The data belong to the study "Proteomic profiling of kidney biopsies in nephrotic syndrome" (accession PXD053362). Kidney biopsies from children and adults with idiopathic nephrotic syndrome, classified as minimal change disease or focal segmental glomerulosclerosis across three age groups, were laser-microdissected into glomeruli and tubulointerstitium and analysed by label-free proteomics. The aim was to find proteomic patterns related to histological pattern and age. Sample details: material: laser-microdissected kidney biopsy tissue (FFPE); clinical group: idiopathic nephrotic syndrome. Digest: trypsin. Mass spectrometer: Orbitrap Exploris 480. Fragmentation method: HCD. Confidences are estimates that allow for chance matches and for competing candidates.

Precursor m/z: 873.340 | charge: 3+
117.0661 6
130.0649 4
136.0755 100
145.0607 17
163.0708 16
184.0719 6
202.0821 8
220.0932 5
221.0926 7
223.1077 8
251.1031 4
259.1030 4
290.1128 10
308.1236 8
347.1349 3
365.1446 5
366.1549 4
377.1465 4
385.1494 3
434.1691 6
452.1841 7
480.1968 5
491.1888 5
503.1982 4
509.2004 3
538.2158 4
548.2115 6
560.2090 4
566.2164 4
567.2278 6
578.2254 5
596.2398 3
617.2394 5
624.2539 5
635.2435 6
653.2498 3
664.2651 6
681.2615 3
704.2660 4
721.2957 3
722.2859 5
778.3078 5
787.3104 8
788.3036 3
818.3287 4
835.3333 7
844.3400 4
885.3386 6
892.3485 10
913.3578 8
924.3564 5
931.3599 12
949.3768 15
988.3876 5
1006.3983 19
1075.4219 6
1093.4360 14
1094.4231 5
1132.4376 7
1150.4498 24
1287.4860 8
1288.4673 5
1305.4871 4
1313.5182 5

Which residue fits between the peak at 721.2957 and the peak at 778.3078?
That is a gap of 57.0121, so it matches glycine (G) (residue mass 57.0215).

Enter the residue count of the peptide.
32 residues in total.

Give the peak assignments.
163.0708 = y2, 220.0932 = y3, 664.2651 = y7, 721.2957 = y8, 778.3078 = y9, 835.3333 = y10, 892.3485 = y11, 949.3768 = y12, 1006.3983 = y13, 1093.4360 = y14, 1150.4498 = y15, 1313.5182 = y16, 145.0607 = b2, 308.1236 = b3, 365.1446 = b4, 452.1841 = b5, 509.2004 = b6, 566.2164 = b7, 653.2498 = b8, 1305.4871 = b16, 202.0821 = y3-H2O, 931.3599 = y12-H2O, 988.3876 = y13-H2O, 1075.4219 = y14-H2O, 538.2158 = y14-H2O^2, 1132.4376 = y15-H2O, 290.1128 = b3-H2O, 347.1349 = b4-H2O, 434.1691 = b5-H2O, 491.1888 = b6-H2O, 548.2115 = b7-H2O, 635.2435 = b8-H2O, 722.2859 = b9-H2O, 885.3386 = b10-H2O, 1287.4860 = b16-H2O, 117.0661 = a2, 221.0926 = int YG, 223.1077 = int SY-CO, 251.1031 = int SY, 259.1030 = int GSGG, 136.0755 = immonium Y

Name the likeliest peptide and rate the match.
* GSYGSGGSSYGSGGGSYGSGGGGGGHGSYGSG (confident, 99%)